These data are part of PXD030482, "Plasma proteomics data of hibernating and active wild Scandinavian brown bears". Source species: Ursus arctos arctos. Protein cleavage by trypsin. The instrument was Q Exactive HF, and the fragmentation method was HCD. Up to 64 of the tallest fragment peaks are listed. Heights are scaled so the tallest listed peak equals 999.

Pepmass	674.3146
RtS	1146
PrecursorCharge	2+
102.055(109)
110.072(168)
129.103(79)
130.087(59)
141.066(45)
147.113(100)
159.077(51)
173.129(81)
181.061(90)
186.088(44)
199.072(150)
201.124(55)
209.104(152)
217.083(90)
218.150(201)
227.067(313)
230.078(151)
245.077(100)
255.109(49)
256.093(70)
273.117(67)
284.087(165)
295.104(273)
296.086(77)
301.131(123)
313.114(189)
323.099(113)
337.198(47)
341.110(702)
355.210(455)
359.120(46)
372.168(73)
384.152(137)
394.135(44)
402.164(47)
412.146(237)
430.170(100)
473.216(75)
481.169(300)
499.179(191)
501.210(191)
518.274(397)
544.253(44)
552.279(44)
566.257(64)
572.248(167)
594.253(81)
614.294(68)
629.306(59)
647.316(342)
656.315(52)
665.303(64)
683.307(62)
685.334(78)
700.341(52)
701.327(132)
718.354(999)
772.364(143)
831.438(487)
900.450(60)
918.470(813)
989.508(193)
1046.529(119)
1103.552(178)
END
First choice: EDGGASLAEYHAK [very strong, 99%]
PTMs: none; Formula: C57H86N16O22; Monoisotopic mass: 1346.6103 Da; Explained intensity: 76%; Bonds covered: 11 of 12; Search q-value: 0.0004; Neutral mass: 1346.615 Da
Peak assignments: 102.055 is a1, 110.072 is imm. H, 129.103 is y1-H2O, 130.087 is y1-NH3, 141.066 is internal AS-H2O, 147.113 is y1, 159.077 is internal AS, 186.088 is internal GGA, 201.124 is y2-NH3, 209.104 is internal HA, 217.083 is a2, 218.150 is y2, 227.067 is b2-H2O, 230.078 is internal DGG, 245.077 is b2, 284.087 is b3-H2O, 301.131 is internal YH, 337.198 is y3-H2O, 341.110 is b4-H2O, 355.210 is y3, 359.120 is b4, 372.168 is internal YHA, 412.146 is b5-H2O, 430.170 is internal EYH, 499.179 is b6-H2O, 501.210 is internal AEYH, 518.274 is y4, 552.279 is y11 2+, 629.306 is y5-H2O, 647.316 is y5, 665.303 is p-H2O 2+, 683.307 is b8-H2O, 700.341 is y6-H2O, 701.327 is y6-NH3, 718.354 is y6, 831.438 is y7, 918.470 is y8, 989.508 is y9, 1046.529 is y10, 1103.552 is y11